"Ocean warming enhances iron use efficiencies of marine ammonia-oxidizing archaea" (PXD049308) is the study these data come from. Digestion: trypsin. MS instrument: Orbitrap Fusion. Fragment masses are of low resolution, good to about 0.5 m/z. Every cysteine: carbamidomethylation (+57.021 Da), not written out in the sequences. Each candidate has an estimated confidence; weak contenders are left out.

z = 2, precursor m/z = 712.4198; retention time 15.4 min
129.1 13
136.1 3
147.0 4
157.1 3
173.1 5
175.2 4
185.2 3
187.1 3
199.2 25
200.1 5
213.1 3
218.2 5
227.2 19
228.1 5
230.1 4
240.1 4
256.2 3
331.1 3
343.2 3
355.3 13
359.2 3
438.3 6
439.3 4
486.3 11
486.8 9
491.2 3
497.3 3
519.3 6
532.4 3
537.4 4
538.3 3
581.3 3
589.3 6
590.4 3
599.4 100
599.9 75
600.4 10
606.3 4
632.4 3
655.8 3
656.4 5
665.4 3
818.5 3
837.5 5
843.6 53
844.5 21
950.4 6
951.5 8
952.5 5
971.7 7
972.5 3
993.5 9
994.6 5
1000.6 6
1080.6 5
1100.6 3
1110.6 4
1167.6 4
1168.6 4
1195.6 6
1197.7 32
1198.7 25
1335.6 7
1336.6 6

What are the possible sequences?
IIPEKPNIGSSIR
ID confidence: 99%

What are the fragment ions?
157.1 y1-H2O, 175.2 y1, 199.2 a2, 227.2 b2, 486.3 y9²⁺, 519.3 y5, 581.3 b5, 599.4 y11²⁺, 632.4 y6, 843.6 y8, 844.5 y8 13C, 971.7 y9, 972.5 y9 13C, 1100.6 y10, 1197.7 y11, 1198.7 y11 13C

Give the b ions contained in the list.
b2 and b5.